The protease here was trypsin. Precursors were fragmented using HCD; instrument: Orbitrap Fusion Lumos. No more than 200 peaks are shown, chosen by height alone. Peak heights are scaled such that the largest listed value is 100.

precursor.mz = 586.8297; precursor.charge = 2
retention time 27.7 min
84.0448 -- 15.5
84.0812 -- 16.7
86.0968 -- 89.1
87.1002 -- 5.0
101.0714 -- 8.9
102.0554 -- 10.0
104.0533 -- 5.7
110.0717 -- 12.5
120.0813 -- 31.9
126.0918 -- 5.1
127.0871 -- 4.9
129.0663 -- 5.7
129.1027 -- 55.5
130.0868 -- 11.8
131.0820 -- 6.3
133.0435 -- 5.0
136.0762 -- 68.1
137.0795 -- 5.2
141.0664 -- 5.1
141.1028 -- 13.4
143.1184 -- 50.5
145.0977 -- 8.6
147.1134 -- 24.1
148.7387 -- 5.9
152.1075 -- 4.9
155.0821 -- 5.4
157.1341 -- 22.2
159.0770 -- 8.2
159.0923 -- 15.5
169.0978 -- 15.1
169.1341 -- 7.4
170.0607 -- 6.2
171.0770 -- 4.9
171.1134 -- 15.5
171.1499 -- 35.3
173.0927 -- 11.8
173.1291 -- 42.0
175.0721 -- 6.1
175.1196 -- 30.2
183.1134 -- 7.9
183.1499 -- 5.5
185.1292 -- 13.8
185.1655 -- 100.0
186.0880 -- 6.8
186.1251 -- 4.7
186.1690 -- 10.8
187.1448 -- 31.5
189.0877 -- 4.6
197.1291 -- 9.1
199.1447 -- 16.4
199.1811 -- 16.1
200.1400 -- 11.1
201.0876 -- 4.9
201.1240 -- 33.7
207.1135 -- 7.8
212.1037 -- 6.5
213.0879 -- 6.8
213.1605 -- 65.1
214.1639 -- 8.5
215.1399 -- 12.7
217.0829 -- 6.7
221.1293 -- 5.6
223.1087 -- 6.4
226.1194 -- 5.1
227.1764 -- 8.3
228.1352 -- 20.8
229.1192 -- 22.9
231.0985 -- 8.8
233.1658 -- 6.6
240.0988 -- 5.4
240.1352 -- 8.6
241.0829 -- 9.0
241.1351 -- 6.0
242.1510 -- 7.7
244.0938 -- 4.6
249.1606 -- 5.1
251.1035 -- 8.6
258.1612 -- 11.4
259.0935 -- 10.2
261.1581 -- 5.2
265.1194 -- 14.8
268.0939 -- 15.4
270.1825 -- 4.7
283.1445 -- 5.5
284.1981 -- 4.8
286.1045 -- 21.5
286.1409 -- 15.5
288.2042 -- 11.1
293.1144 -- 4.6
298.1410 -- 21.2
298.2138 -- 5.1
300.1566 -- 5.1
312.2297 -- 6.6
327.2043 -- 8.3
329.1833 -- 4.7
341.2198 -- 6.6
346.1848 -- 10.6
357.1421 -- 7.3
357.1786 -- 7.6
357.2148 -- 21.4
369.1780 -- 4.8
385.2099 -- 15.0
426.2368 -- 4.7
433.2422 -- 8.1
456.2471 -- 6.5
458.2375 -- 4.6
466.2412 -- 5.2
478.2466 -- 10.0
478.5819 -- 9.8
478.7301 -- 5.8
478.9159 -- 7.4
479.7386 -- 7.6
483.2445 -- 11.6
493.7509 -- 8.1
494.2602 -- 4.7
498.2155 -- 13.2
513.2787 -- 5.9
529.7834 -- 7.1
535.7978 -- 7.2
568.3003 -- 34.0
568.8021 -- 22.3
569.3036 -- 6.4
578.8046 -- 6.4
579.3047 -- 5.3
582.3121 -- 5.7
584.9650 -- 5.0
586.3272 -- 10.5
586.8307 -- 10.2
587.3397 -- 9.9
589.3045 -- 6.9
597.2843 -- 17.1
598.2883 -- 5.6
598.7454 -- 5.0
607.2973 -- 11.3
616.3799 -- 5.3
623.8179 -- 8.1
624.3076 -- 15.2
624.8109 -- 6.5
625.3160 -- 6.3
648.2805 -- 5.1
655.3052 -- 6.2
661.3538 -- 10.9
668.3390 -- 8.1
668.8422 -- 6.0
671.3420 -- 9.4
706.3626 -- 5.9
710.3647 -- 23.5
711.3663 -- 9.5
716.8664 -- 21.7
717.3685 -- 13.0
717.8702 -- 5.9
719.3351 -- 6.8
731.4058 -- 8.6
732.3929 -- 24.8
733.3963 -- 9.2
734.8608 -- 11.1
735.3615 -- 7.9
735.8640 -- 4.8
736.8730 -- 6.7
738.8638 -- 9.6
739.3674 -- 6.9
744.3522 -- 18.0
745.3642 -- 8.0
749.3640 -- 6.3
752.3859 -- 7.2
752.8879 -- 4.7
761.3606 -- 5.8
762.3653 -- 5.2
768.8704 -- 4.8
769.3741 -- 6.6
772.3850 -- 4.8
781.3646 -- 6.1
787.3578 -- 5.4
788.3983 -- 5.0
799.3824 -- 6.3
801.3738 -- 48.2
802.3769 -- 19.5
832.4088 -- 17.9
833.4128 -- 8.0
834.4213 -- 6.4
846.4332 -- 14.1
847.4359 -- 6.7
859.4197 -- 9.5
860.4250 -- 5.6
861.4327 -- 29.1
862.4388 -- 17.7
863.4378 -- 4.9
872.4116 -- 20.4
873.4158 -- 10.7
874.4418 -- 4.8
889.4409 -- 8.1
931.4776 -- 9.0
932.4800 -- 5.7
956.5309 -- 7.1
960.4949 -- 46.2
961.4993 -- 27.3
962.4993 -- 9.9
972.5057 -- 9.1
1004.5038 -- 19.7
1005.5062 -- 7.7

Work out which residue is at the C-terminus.
K (lysine).

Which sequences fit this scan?
VLVEADITANK
Estimated probability: 0.99

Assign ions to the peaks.
imm E-H2O = 84.0448; imm K-NH3 = 84.0812; imm L/I = 86.0968; imm L/I M+1 = 87.1002; imm E = 102.0554; y1-H2O = 129.1027; y1-NH3 = 130.0868; y1 = 147.1134; a2 = 185.1655; a2 M+1 = 186.1690; b2 = 213.1605; b2 M+1 = 214.1639; y2 = 261.1581; int. VEA = 300.1566; b3 = 312.2297; y4 = 433.2422; precursor++ = 586.8307; y6 = 661.3538; y7 = 732.3929; y7 M+1 = 733.3963; y8 = 861.4327; y8 M+1 = 862.4388; y8 M+2 = 863.4378; y9 = 960.4949; y9 M+1 = 961.4993; y9 M+2 = 962.4993

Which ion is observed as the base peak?
Identity of m/z 185.1655: a2 - the first 2 residues (VL), charge 1+, minus CO.

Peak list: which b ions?
b2 and b3.